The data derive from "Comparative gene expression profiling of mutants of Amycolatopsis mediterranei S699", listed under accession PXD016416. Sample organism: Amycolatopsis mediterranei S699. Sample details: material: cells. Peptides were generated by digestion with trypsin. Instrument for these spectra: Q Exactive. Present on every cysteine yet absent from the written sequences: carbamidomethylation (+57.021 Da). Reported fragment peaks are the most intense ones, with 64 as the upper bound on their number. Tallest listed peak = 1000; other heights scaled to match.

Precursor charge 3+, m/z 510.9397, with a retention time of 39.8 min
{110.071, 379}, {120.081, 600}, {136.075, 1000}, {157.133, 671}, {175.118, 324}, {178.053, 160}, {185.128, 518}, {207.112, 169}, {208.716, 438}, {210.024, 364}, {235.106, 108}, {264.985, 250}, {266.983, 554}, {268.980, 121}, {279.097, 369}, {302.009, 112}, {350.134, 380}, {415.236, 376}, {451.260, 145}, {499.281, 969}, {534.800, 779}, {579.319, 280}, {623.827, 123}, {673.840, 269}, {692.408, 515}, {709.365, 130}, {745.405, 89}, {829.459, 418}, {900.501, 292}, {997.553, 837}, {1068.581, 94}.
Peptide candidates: {"IAYDAPAHLQYLR": "near certain"}
Mods: none
Chemical formula: C71H107N19O19
Intensity explained: 76%
Cleavages seen: 10 of 12
Source protein: Prealbumin-like fold domain-containing protein (RAM_41670, A0A9R0P5Q8)
Location: 151-163
Precursor neutral mass: 1529.797 Da
Stretches of unproven order: Y3-D4, Y11-L12
Peak labels: 136.075 is imm. Y, 499.281 is y8^2, 997.553 is y8, 534.800 is y9^2, 157.133 is a2, 185.128 is b2, 692.408 is y5, 829.459 is y6, 350.134 is int AYD, 110.071 is imm. H, 415.236 is y6^2, 279.097 is int YD, 175.118 is y1, 900.501 is y7, 579.319 is y4, 673.840 is y11^2, 207.112 is int AY-CO, 451.260 is y3, 709.365 is y12^2, 235.106 is int AY, 1068.581 is y9